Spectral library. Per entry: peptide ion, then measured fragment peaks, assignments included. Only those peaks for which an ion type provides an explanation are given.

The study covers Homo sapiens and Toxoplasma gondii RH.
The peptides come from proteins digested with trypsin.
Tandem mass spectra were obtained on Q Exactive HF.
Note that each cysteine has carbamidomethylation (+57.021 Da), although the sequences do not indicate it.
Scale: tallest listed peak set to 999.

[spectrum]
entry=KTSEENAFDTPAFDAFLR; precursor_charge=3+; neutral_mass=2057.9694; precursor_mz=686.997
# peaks
* 120.081 -> 108 immonium F,
* 175.120 -> 64 y1+,
* 446.221 -> 44 b4+,
* 506.308 -> 183 y4+,
* 621.331 -> 172 y5+,
* 650.317 -> 49 y11++,
* 760.347 -> 197 b7+,
* 768.405 -> 403 y6+,
* 839.444 -> 437 y7+,
* 936.494 -> 999 y8+,
* 1022.432 -> 145 b9+,
* 1037.529 -> 131 y9+,
* 1123.496 -> 154 b10+,
* 1152.591 -> 184 y10+
ID confidence: 0.99

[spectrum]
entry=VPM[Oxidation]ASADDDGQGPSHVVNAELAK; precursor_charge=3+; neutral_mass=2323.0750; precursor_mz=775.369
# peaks
* 611.334 -> 289 y12++,
* 703.876 -> 432 y14++,
* 742.344 -> 901 y22+++,
* 744.423 -> 506 y7+,
* 761.385 -> 545 y15++,
* 810.386 -> 299 y16-NH3++,
* 843.489 -> 359 y8+,
* 876.419 -> 330 y17++,
* 897.401 -> 322 b18++,
* 911.921 -> 326 y18++,
* 955.448 -> 633 y19++,
* 990.966 -> 999 y20++,
* 1032.484 -> 564 y21-CH4SO++,
* 1064.478 -> 364 y21++,
* 1221.659 -> 537 y12+
ID confidence: 0.99

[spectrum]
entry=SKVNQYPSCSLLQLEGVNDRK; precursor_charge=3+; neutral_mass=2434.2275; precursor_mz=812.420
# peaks
* 303.214 -> 49 y2+,
* 521.267 -> 98 y9-NH3++,
* 532.286 -> 56 y4+,
* 631.352 -> 48 y5+,
* 658.330 -> 69 internal PSCSLL,
* 671.341 -> 82 y6-NH3+,
* 688.378 -> 513 y6+,
* 703.346 -> 105 b6-NH3+,
* 720.371 -> 233 b6+,
* 817.420 -> 714 b7+,
* 858.439 -> 336 y15++,
* 904.469 -> 56 b8+,
* 930.504 -> 948 y8+,
* 1041.540 -> 439 y9-NH3+,
* 1058.563 -> 999 y9+,
* 1064.486 -> 98 b9+,
* 1133.524 -> 227 b10-H2O+,
* 1151.523 -> 284 b10+,
* 1171.650 -> 578 y10+,
* 1264.609 -> 284 b11+
ID confidence: 0.99